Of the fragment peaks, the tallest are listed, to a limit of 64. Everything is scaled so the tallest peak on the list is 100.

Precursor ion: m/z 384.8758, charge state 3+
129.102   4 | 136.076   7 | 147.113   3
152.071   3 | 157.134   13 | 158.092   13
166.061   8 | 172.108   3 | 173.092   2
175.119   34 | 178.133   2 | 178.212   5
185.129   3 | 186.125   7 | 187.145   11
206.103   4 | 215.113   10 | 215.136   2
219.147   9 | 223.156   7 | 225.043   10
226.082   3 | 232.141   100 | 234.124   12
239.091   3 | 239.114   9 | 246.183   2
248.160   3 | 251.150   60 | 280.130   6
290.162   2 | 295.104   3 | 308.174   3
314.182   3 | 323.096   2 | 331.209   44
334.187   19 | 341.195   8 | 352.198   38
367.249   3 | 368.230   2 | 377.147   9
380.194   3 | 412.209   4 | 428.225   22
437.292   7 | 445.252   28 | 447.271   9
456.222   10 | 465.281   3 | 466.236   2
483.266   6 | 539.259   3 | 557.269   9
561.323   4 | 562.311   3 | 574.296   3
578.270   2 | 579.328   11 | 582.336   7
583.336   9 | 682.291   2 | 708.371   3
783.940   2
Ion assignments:
175.119 → y1 +R
232.141 → y2 +G
331.209 → y3 +V
445.252 → y4 +N
574.296 → y5 +E
251.150 → b2 +LH
352.198 → b3 +T
465.281 → b4 +L
579.328 → b5 +N
708.371 → b6 +E
158.092 → y1-NH3
215.113 → y2-NH3
314.182 → y3-NH3
428.225 → y4-NH3
557.269 → y5-NH3
334.187 → b3-H2O
447.271 → b4-H2O
223.156 → a2
239.114 → internal-HT
Proposed sequence: LHTLNENVGR, 0.99
Modified residues: none
Formula: C48H81N17O16
Precursor mass error: +0.7 ppm
Intensity explained: 66%
Bonds covered: 8 of 9
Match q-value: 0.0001
Precursor neutral mass: 1151.606 Da
Stretches of unproven order: L1-H2

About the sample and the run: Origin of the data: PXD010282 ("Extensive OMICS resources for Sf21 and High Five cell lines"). Species listed for the study: Spodoptera frugiperda and Trichoplusia ni. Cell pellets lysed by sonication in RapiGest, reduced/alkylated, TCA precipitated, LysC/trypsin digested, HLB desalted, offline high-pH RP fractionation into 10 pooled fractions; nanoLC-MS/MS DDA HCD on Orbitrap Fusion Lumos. The digestion used trypsin. The peak lists were processed by MaxQuant, which moves fragments of known charge to their 1+ m/z.